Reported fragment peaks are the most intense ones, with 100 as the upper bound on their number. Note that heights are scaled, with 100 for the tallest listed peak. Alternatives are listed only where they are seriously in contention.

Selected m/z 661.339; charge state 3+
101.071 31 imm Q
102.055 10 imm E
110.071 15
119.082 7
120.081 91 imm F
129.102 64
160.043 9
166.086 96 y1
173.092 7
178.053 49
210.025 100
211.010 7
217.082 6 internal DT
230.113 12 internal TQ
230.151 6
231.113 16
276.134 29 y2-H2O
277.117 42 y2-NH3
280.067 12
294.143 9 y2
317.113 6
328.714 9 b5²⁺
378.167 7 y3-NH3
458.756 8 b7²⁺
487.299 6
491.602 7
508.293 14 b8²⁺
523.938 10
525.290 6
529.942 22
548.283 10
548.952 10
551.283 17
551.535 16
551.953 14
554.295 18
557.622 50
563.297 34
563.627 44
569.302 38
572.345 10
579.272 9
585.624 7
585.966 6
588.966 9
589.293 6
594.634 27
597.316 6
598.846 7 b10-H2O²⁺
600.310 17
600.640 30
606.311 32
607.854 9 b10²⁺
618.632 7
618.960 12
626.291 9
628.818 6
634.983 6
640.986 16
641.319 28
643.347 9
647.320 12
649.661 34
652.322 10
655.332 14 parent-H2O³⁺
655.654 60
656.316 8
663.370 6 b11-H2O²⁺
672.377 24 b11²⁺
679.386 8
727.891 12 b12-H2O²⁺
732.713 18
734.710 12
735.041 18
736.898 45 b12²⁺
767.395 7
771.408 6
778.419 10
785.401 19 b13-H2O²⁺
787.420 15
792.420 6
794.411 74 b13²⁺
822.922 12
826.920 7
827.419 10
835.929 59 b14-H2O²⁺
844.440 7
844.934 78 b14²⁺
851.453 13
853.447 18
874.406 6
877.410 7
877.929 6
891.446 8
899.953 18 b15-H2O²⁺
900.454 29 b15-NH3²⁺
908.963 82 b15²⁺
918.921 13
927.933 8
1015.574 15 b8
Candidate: DKRKKEMVKAEEDTQF, high, 99%
Modified residues: none | Chemical formula: C84H140N24O29S | Calculated mass: 1980.9939 Da | Explained intensity: 42% | Bond coverage: 9 of 15 | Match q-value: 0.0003 | Protein match: Structural maintenance of chromosomes protein 1A (SMC1A, Q14683)

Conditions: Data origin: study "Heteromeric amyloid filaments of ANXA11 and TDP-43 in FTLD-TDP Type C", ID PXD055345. The sample under study is from Homo sapiens. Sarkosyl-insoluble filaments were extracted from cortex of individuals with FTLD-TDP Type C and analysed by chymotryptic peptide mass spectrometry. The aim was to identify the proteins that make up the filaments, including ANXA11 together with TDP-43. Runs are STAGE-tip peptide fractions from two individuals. The sample: material: prefrontal cortex, sarkosyl-insoluble filament extract; clinical group: FTLD-TDP type C; extract: sarkosyl-insoluble, chymotrypsin digest; fraction: 1. Proteins were cut into peptides with chymotrypsin. How were the spectra acquired? On Q Exactive Plus, using HCD.